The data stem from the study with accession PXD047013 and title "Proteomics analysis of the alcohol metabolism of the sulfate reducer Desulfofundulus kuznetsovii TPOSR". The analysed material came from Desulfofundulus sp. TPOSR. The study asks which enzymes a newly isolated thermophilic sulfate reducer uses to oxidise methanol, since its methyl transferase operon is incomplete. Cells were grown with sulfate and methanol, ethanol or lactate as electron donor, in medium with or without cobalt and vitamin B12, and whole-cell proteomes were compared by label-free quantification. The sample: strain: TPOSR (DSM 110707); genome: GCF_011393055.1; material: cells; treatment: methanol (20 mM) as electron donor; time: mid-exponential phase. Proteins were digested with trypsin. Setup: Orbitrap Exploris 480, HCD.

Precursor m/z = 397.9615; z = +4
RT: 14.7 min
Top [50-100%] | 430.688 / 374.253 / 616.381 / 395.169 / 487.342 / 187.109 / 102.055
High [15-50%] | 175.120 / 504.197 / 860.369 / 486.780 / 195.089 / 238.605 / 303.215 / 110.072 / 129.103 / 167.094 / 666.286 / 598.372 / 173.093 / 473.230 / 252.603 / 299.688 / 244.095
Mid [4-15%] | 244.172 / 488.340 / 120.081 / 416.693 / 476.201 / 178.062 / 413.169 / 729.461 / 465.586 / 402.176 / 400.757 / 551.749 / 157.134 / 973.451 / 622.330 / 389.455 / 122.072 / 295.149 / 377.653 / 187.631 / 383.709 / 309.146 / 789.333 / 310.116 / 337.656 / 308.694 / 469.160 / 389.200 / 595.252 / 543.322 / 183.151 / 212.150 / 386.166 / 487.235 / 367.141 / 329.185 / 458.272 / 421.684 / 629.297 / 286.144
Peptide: GHGDHLGDAIEIAKR - secure
Modifications: none | Formula: C67H109N23O22 | Mass error: +3.2 ppm | Matched intensity: 73% | Backbone bonds with an ion: 13 of 14 | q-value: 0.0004 | Source protein: UPF0173 metal-dependent hydrolase SAMN02745219_00930 (SAMN02745219_00930, A0A1M6DIU6) | Location: 48-62 | Neutral mass: 1587.817 Da | Peptide ends: one end was not made by the enzyme
Peaks accounted for: y1 175.120; y2 303.215; y3 374.253; y3++ 187.631; y4 487.342; y4++ 244.172; y5 616.381; y5++ 308.694; y6 729.461; y7++ 400.757; y8++ 458.272; y9++ 486.780; y10++ 543.322; y13+++ 465.586; y14++++ 383.709; b2 195.089; b4 367.141; b5 504.197; b5++ 252.603; b6++ 309.146; b7++ 337.656; b8 789.333; b8++ 395.169; b9 860.369; b9++ 430.688; b10 973.451; b10++ 487.235; b11++ 551.749; y5-H2O 598.372; y5-H2O++ 299.688; b8-H2O++ 386.166; b9-H2O++ 421.684; a2 167.094; a5 476.201; int(GDA) 244.095; int(HGD) 310.116; immonium E 102.055; immonium H 110.072